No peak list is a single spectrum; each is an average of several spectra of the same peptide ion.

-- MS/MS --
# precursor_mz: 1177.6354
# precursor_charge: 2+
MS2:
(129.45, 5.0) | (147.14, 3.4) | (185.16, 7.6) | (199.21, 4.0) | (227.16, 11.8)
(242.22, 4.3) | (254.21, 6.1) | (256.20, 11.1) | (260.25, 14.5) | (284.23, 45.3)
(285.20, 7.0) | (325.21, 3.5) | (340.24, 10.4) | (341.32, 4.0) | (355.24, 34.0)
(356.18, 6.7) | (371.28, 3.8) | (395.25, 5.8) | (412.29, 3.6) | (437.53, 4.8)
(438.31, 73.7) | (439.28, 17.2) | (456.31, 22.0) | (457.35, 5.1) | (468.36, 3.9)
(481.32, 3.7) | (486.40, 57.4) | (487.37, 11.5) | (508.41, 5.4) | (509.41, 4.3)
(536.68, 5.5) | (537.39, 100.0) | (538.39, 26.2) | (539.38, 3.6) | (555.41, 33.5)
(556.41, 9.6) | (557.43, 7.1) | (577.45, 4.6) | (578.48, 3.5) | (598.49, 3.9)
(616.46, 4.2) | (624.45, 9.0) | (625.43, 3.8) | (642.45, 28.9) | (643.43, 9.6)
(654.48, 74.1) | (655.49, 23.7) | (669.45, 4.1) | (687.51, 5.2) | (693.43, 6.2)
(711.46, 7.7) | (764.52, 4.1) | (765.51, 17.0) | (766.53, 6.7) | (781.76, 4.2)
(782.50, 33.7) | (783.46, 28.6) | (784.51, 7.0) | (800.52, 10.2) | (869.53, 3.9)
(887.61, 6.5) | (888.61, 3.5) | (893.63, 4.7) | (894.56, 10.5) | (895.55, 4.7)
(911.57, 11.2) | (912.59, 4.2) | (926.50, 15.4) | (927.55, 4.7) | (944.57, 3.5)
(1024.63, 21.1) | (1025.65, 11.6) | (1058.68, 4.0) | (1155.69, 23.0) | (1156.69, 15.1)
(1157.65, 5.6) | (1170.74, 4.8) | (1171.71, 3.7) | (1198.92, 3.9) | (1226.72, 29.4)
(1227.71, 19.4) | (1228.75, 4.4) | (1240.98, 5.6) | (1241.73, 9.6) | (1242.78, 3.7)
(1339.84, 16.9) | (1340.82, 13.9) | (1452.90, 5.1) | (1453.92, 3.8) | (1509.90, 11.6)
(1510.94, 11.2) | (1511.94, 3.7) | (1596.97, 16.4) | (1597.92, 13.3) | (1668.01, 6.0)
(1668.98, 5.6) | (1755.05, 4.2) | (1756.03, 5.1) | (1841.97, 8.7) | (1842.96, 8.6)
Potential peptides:
1) AAVATVSSASGLLAMLQEPAPELK (highly likely, 95%)
2) AAVAVTSSASGLLAMLQEPAPELK (less likely, 5%)
The order of two neighbouring residues is in doubt.
PTMs: none
Calculated mass: 2353.2563 Da
Share of listed intensity explained: 43%
Bonds covered: 17 of 23
Order taken from the database: A1-V6, P21-E22
Peak labels under the best match: 147.14 (y1); 260.25 (y2); 486.40 (y4); 557.43 (y5); 654.48 (y6); 783.46 (y7); 911.57 (y8); 1024.63 (y9); 1155.69 (y10); 1226.72 (y11); 1339.84 (y12); 1452.90 (y13); 1509.90 (y14); 1596.97 (y15); 1668.01 (y16); 1755.05 (y17); 1841.97 (y18); 687.51 (b8); 371.28 (y3-H2O); 468.36 (y4-H2O); 765.51 (y7-H2O); 893.63 (y8-H2O); 894.56 (y8-NH3); 669.45 (b8-H2O); 487.37 (y4 iso1); 655.49 (y6 iso1); 784.51 (y7 iso1); 895.55 (y8-NH3 iso1); 912.59 (y8 iso1); 1025.65 (y9 iso1); 1156.69 (y10 iso1); 1227.71 (y11 iso1); 1340.82 (y12 iso1); 1453.92 (y13 iso1); 1510.94 (y14 iso1); 1597.92 (y15 iso1); 1668.98 (y16 iso1); 1756.03 (y17 iso1); 1842.96 (y18 iso1)

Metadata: The sample analysed here came from Zea mays. Fragmentation by HCD. Expect fragment mass errors of up to 0.5 m/z.